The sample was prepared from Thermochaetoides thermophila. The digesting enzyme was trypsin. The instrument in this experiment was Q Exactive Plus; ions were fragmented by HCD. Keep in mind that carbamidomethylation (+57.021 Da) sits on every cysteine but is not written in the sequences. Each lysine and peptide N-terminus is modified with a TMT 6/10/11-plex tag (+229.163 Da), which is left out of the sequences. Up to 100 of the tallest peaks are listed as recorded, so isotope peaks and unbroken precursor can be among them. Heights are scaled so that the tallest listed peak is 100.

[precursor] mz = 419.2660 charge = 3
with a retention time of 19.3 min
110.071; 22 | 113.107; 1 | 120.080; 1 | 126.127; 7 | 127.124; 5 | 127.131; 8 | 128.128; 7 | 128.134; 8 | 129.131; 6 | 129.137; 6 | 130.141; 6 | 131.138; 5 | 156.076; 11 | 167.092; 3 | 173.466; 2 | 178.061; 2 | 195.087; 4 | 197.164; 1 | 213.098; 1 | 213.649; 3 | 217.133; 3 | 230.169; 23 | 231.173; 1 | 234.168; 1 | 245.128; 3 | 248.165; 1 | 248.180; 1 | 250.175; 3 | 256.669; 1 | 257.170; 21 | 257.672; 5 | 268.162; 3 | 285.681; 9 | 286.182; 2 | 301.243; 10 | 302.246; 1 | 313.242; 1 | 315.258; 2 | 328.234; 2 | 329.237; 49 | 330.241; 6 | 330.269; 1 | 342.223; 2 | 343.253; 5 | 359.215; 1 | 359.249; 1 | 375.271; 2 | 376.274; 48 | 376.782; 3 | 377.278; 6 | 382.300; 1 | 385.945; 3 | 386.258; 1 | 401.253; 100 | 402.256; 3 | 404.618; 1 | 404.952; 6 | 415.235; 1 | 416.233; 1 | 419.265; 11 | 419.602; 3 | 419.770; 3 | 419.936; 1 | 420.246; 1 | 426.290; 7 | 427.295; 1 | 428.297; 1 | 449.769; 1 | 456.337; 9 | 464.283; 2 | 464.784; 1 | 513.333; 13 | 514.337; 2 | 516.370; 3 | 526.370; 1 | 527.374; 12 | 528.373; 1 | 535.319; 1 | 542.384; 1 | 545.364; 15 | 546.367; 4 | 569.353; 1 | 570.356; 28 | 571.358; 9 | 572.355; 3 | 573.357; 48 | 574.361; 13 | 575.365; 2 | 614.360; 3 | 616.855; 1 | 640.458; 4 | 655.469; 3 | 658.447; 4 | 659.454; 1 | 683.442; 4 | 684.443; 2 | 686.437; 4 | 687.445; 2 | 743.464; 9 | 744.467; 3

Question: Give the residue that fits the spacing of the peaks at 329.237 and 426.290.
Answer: Difference 97.053, in line with proline (P) (residue mass 97.053).

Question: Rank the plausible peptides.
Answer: VPFIGHK
Match confidence: firm

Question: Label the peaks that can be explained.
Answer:
376.274 → y1+
513.333 → y2+
257.170 → y2++
570.356 → y3+
285.681 → y3++
683.442 → y4+
342.223 → y4++
464.283 → y6++
329.237 → b1+
426.290 → b2+
573.357 → b3+
686.437 → b4+
743.464 → b5+
359.249 → y1-NH3+
301.243 → a1+
545.364 → a3+
658.447 → a4+
419.265 → p+++
167.092 → int. GH-CO
195.087 → int. GH
217.133 → int. PF-CO
245.128 → int. PF
415.235 → int. PFIG
110.071 → immonium H
120.080 → immonium F
230.169 → cleaved tag
126.127 → tag reporter
127.124 → tag reporter
127.131 → tag reporter
128.128 → tag reporter
128.134 → tag reporter
129.131 → tag reporter
129.137 → tag reporter
130.141 → tag reporter
131.138 → tag reporter
231.173 → cleaved tag M+1
257.672 → y2++ M+1
286.182 → y3++ M+1
302.246 → a1+ M+1
330.241 → b1+ M+1
377.278 → y1+ M+1
419.602 → p+++ M+1
419.936 → p+++ M+2
427.295 → b2+ M+1
464.784 → y6++ M+1
514.337 → y2+ M+1
546.367 → a3+ M+1
571.358 → y3+ M+1
574.361 → b3+ M+1
575.365 → b3+ M+2
659.454 → a4+ M+1
684.443 → y4+ M+1
687.445 → b4+ M+1
744.467 → b5+ M+1